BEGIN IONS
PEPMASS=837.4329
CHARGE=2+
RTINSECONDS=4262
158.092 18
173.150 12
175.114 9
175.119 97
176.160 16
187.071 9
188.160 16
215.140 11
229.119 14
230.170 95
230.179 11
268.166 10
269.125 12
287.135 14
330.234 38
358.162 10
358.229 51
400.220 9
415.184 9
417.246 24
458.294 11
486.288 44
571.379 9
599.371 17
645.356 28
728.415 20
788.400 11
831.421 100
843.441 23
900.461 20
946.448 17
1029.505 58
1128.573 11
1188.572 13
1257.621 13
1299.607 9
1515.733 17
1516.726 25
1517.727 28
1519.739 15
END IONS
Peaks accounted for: 175.119 y1, 417.246 y3, 645.356 y5, 831.421 y7, 946.448 y8, 1188.572 y10, 358.229 b1, 486.288 b2, 599.371 b3, 728.415 b4, 843.441 b5, 900.461 b6, 1029.505 b7, 1128.573 b8, 1257.621 b9, 158.092 y1-NH3, 287.135 y2-NH3, 400.220 y3-NH3, 1299.607 y11-NH3, 330.234 a1, 458.294 a2, 571.379 a3, 187.071 GE internal, 229.119 EV internal, 358.162 LED internal, 415.184 LEDG internal, 230.170 whole tag
Proposed sequence: [TMT6plex]-QQLEDGEVEIER
Match confidence: secure, 99%
Chemical formula: C67[13C]4H117N18[15N]O27 | Monoisotopic mass: 1672.8471 Da | From protein: Ras-specific guanine nucleotide-releasing factor 1 (Rasgrf1, P27671) | Measured neutral mass: 1672.851 Da

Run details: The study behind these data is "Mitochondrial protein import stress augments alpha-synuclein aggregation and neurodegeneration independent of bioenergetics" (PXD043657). Sample: Mus musculus. Sample conditions: material: spinal cord, Triton X-100 insoluble fraction; extract: 0.5% Triton X-100 insoluble fraction. Proteins were cut into peptides with trypsin. MS instrument: Orbitrap Fusion Lumos.